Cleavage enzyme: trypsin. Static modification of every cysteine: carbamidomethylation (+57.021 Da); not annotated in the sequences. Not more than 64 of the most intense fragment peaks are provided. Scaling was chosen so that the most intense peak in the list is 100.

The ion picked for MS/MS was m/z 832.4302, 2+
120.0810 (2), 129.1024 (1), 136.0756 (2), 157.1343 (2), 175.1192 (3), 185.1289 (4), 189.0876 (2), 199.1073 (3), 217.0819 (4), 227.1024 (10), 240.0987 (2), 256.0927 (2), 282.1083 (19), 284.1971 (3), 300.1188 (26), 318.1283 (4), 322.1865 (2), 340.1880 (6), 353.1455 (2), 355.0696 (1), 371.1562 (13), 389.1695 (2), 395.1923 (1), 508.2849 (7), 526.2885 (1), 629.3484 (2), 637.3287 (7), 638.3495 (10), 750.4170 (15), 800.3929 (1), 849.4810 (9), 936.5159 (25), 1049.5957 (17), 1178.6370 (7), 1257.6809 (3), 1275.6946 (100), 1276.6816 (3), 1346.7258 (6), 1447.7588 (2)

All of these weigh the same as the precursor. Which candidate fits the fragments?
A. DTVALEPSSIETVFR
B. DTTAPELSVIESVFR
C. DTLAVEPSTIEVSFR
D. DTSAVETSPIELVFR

Answer: B
Ion types: b and y; matched: 4 for A, 16 for B, 7 for C and 4 for D.

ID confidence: 0.99
Peak labels:
- 120.08: imm(F)
- 175.12: y1
- 189.09: a2
- 199.11: int(PE-CO)
- 217.08: b2
- 227.10: int(PE)
- 300.12: b3-H2O
- 318.13: b3
- 322.19: y2
- 340.19: int(PEL)
- 371.16: b4-H2O
- 389.17: b4
- 508.28: y4
- 526.29: int(PELSV)
- 629.35: y11-H2O 2+
- 637.33: y5
- 638.35: y11 2+
- 750.42: y6
- 849.48: y7
- 936.52: y8
- 1049.60: y9
- 1178.64: y10
- 1257.68: y11-H2O
- 1275.69: y11
- 1346.73: y12
- 1447.76: y13